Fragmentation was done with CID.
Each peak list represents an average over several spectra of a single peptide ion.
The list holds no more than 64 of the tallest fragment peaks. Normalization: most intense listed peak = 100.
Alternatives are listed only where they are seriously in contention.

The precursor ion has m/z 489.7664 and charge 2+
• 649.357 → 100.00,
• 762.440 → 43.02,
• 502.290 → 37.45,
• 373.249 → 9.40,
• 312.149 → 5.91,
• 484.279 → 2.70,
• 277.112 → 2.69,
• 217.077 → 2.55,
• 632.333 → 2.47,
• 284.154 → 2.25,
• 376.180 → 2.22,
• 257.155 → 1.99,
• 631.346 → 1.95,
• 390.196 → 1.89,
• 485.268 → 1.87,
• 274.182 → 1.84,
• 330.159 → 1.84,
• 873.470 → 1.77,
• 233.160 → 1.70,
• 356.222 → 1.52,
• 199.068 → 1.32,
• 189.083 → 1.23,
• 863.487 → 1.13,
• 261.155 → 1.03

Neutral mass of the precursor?
Result 977.518 Da; calc: (m/z − 1.00728) × 2.

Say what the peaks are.
274.182  y2 +VR
373.249  y3 +V
502.290  y4 +E
649.357  y5 +F
762.440  y6 +L
863.487  y7 +T
217.077  b2 +DT
330.159  b3 +L
257.155  y2-NH3
356.222  y3-NH3
484.279  y4-H2O
485.268  y4-NH3
631.346  y5-H2O
632.333  y5-NH3
199.068  b2-H2O
312.149  b3-H2O
189.083  a2
233.160  int LF-CO
261.155  int LF
277.112  int FE
376.180  int FEV
390.196  int LFE

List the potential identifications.
  DTLFEVVR (prob. 99%)

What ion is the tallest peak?
What appears at m/z 649.357 is y5, namely the last 5 residues (FEVVR), charge 1+.

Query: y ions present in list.
y2, y3, y4, y5, y6 and y7.

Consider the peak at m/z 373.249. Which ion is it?
What appears at m/z 373.249 is y3, namely the last 3 residues (VVR), charge 1+.